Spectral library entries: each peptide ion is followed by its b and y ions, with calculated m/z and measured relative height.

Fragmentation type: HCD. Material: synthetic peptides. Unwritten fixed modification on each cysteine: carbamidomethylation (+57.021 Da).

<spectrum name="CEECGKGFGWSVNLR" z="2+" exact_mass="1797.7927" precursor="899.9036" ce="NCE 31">
<MZ>175.119 290.081 402.246 419.123 501.314 588.346 690.846 755.367 774.426 831.447 978.516 1035.537 1163.632 1220.653 1380.684 1509.727</MZ>
<RelativeIntensity>17 35 7 28 5 21 12 17 16 39 18 100 5 28 18 4</RelativeIntensity>
<ion>"y(1)" "b(2)" "y(3)" "b(3)" "y(4)" "y(5)" "y(12)++" "y(13)++" "y(6)" "y(7)" "y(8)" "y(9)" "y(10)" "y(11)" "y(12)" "y(13)"</ion>
</spectrum>

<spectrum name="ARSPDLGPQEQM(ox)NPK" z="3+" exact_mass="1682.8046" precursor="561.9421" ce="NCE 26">
<MZ>147.113 228.146 244.166 264.132 315.178 317.155 320.674 349.185 358.208 381.676 397.711 445.705 461.741 494.232 505.244 522.743 526.262 527.257 579.285 590.291 633.302 640.341 663.809 685.324 697.363 720.830 728.840 762.345 794.416 890.404 922.474 987.456 1044.478 1051.517 1179.575</MZ>
<RelativeIntensity>1 2 9 1 2 1 2 8 5 1 7 1 8 84 10 19 7 25 2 2 18 33 2 1 100 2 1 33 1 11 4 8 2 2 1</RelativeIntensity>
<ion>"y(1)" "b(2)" "y(2)" "b(5)++" "b(3)" "y(5)++" "b(6)++" "b(7)++" "y(3)" "y(6)++" "b(8)++" "y(7)++" "b(9)++" "y(8)++" "y(4)" "y(9)++" "b(10)++" "b(5)" "y(10)++" "b(11)++" "y(5)" "b(6)" "b(12)++" "y(12)++" "b(7)" "b(13)++" "y(13)++" "y(6)" "b(8)" "y(7)" "b(9)" "y(8)" "y(9)" "b(10)" "b(11)"</ion>
</spectrum>

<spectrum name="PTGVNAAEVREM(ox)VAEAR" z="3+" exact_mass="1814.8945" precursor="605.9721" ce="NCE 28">
<MZ>175.119 199.108 246.156 256.129 273.156 355.198 375.199 411.195 446.236 469.241 489.245 498.267 538.779 540.278 545.304 562.788 603.301 611.315 636.306 638.819 674.338 685.840 692.340 721.359 731.359 740.357 780.894 785.880 809.404 821.382 821.399 839.426 859.928 1124.569</MZ>
<RelativeIntensity>5 29 30 14 1 14 1 1 2 4 2 1 25 4 1 1 10 1 1 31 26 1 1 2 70 4 11 7 100 2 2 1 75 1</RelativeIntensity>
<ion>"y(1)" "b(2)" "y(2)" "b(3)" "y(5)++" "b(4)" "y(3)" "y(7)++" "y(4)" "b(5)" "y(8)++" "b(10)++" "y(9)++" "b(6)" "y(5)" "b(11)++" "y(10)++" "b(7)" "b(12)++" "y(11)++" "y(12)++" "b(13)++" "y(6)" "b(14)++" "y(13)++" "b(8)" "y(14)++" "b(15)++" "y(15)++" "y(7)" "b(16)++" "b(9)" "y(16)++" "b(11)"</ion>
</spectrum>